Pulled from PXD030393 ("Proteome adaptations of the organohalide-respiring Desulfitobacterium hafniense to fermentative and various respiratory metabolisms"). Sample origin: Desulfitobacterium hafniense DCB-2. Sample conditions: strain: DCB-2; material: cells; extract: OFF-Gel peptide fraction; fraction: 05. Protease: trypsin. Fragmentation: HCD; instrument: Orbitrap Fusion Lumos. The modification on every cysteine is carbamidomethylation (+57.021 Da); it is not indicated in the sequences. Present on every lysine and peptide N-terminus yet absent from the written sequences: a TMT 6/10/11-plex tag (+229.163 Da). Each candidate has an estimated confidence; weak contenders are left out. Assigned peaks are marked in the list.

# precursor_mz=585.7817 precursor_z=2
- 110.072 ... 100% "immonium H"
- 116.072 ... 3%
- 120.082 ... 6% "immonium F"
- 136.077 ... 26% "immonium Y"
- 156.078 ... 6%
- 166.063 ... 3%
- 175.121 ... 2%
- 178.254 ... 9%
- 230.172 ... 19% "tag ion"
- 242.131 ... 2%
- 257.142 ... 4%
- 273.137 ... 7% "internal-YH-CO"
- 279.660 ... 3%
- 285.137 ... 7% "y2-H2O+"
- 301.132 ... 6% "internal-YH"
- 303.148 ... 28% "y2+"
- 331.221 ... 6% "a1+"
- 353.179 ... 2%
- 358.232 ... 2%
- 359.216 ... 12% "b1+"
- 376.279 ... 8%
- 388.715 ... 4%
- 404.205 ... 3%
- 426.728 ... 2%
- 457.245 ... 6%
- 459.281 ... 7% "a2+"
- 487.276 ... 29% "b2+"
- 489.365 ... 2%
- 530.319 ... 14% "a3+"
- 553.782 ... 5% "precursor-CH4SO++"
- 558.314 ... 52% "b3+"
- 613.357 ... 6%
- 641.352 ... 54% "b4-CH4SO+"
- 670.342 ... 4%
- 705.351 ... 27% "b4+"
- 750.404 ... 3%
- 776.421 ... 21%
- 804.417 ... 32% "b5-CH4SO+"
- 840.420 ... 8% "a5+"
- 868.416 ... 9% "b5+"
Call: EQAM[+15.9949]YHF, probability 98%
Molecular formula: C50[13C]4H76N11[15N]O15S
Theoretical neutral mass: 1169.5378 Da
From protein: Phosphoenolpyruvate carboxykinase (ATP) (pckA, B8FZX0)
Observed mass: 1169.549 Da
Specificity: one end was not made by the enzyme
Order not fixed by the main ion series: H6-F7